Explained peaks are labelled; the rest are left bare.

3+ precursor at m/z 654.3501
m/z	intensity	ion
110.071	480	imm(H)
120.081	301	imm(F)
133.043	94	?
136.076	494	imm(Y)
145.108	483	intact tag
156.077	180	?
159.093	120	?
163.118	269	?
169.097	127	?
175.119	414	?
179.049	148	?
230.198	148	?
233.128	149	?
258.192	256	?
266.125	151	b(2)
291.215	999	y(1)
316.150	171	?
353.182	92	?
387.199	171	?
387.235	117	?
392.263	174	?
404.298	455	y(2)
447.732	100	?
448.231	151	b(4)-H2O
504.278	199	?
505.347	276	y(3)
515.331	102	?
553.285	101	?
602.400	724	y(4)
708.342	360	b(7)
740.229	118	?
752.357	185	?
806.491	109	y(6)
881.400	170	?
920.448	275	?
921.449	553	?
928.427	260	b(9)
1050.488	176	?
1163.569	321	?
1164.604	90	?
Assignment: HQSLGGQYGVQGFPTIK(itraq4)
Match probability: 0.99
Formula: C86[13C]3H137N24[15N]O25; Calculated monoisotopic mass: 1960.0288 Da; Bond coverage: 8 of 16; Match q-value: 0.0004; Protein match: Protein disulfide-isomerase A6 (Pdia6, Q922R8); Residues: 86-102

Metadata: Sample source (organism): Mus musculus. Protease for the digest: trypsin. Instrument: Q Exactive.